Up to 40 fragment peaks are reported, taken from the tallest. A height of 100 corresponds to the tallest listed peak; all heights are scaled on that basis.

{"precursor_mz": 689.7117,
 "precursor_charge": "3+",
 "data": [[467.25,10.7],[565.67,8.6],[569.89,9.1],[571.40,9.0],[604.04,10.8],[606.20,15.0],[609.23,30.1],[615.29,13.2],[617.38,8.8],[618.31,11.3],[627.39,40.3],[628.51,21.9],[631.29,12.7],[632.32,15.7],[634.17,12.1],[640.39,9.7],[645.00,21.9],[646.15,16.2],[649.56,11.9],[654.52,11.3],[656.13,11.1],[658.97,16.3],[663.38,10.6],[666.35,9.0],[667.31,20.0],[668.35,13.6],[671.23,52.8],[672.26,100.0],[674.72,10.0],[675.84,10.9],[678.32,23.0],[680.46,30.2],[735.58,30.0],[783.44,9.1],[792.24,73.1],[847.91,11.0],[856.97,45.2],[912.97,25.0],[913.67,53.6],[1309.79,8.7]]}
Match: EILELEEDEKVIPTKGPK (90%)
Monoisotopic mass: 2066.1147 Da | Precursor mass error: -0.7 ppm | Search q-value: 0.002 | Protein match: Protein prune homolog 2 (Prune2, Q52KR3) | Residues: 2489-2506 | Order not fixed by the main ion series: E1-I2, E7-K10, V11-I12, P13-K18
Peak identities:
y14^2	792.24
y12^2	671.23
y6	627.39
y16^3	609.23
y13^2	735.58
y16^2 or b16^2	912.97
y6 13C	628.51
b10^2	615.29
b4-H2O	467.25
y15^3	571.40

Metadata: Material from Mus musculus was analysed. The study identifies proteins that bind PDZD8 in mouse Neuro2A cells. The FLAG-PDZD8 complex was immunopurified from cells stably expressing FLAG-PDZD8 or a control vector, separated by SDS-PAGE and analysed by shotgun proteomics; proteins found in the control were subtracted. Protein cleavage by trypsin. Which instrument? LTQ Orbitrap. Fragment tolerance: 0.5 m/z.